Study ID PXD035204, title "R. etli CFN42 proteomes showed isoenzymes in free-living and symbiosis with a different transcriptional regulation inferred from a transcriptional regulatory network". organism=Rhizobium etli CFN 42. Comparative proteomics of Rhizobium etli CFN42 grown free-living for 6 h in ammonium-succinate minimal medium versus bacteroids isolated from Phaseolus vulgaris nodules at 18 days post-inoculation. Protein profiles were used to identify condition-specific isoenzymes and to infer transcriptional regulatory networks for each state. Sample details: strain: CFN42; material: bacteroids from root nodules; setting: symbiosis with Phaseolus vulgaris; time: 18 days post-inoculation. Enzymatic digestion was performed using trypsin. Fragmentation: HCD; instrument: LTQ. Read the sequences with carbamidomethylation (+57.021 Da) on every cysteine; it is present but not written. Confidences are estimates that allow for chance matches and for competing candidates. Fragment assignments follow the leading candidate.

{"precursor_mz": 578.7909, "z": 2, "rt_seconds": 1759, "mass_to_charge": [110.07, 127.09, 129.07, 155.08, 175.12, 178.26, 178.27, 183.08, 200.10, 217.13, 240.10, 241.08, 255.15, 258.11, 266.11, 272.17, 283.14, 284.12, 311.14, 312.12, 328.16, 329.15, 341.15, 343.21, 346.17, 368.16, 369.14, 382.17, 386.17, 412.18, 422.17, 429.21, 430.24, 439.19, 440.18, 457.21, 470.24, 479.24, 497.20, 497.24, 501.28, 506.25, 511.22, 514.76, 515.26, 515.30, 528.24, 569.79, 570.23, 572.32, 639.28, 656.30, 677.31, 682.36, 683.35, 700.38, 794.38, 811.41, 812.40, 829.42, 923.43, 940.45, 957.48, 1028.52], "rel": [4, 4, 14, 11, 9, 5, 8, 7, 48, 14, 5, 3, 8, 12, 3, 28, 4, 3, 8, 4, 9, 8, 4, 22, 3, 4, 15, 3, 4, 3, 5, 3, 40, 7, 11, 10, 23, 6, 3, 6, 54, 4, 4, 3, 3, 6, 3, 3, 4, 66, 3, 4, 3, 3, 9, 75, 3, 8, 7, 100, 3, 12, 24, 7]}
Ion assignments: 829.42 is y8, 700.38 is y7, 572.32 is y6, 501.28 is y5, 200.10 is b3, 430.24 is y4, 272.17 is y2, 957.48 is y9, 470.24 is y9-H2O++, 343.21 is y3, 129.07 is b2, 258.11 is internal QE, 940.45 is y9-NH3, 440.18 is b5-NH3, 457.21 is b5, 328.16 is b4, 683.35 is y7-NH3, 175.12 is y1, 811.41 is y8-H2O, 329.15 is internal AQE, 311.14 is b4-NH3, 255.15 is y2-NH3, 439.19 is b5-H2O, 1028.52 is y10, 812.40 is y8-NH3, 479.24 is y9++, 240.10 is internal QE-H2O, 506.25 is y10-NH3++, 386.17 is internal QEQ, 656.30 is b7, 368.16 is internal QEQ-H2O, 682.36 is y7-H2O, 429.21 is a5, 639.28 is b7-NH3, 569.79 is prec-H2O++, 514.76 is y10++
Peptide call: GAAQEQAASAPR (0.99)
Theoretical neutral mass: 1155.5632 Da | Explained intensity: 83% | Backbone bonds with an ion: 10 of 11 | Precursor neutral mass: 1155.567 Da | Cleavage: one end was not made by the enzyme